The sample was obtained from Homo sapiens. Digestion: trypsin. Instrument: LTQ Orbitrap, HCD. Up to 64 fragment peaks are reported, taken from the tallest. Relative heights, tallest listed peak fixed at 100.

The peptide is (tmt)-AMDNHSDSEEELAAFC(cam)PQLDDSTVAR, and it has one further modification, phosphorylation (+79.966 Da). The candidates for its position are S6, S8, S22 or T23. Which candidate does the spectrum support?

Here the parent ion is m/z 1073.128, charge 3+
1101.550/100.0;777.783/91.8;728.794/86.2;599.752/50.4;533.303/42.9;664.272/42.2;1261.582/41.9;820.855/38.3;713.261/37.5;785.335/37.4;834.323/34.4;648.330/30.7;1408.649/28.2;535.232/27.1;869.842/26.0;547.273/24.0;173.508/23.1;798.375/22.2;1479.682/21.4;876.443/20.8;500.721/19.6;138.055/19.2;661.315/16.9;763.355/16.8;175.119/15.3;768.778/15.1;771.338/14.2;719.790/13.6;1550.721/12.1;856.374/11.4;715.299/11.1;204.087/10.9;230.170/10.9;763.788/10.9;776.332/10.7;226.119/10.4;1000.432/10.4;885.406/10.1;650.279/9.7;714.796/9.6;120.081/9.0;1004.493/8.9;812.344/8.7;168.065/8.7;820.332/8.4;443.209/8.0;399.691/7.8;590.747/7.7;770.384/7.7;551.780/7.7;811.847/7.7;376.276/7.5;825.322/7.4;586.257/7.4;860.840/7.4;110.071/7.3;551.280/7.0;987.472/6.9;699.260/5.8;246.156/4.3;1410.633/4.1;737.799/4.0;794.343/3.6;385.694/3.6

Take b7++ at 500.721, b6 at 885.406 and b7 at 1000.432: this evidence fits S8 and not S6. S8 fits y5 at 533.303, b11++ at 777.783 and y10 at 1101.550; the alternative, S22, fails to. S8 fits y5 at 533.303, b11++ at 777.783 and y10 at 1101.550; the alternative, T23, fails to. Result: site S8, (tmt)-AMDNHSDS(ph)EEELAAFC(cam)PQLDDSTVAR.

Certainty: very high
What each peak is: 110.071 [imm. H], 120.081 [imm. F], 175.119 [y1], 226.119 [internal PQ], 230.170 [whole tag], 246.156 [y2], 399.691 [b5++], 443.209 [b6++], 500.721 [b7++], 533.303 [y5], 535.232 [b8-H3PO4++], 547.273 [b3], 551.280 [y10++], 551.780 [y10++ isotope], 599.752 [b9-H3PO4++], 648.330 [y6], 661.315 [b4], 664.272 [b10-H3PO4++], 713.261 [b10++], 728.794 [b11-H3PO4++], 763.355 [y7], 768.778 [b11-H2O++], 770.384 [a5], 777.783 [b11++], 785.335 [b12-H3PO4++], 798.375 [b5], 820.855 [b13-H3PO4++], 825.322 [b12-H2O++], 834.323 [b12++], 856.374 [b14-H3PO4++], 860.840 [b13-H2O++], 869.842 [b13++], 876.443 [y8], 885.406 [b6], 987.472 [y9-NH3], 1000.432 [b7], 1004.493 [y9], 1101.550 [y10], 1261.582 [y11], 1408.649 [y12], 1479.682 [y13], 1550.721 [y14]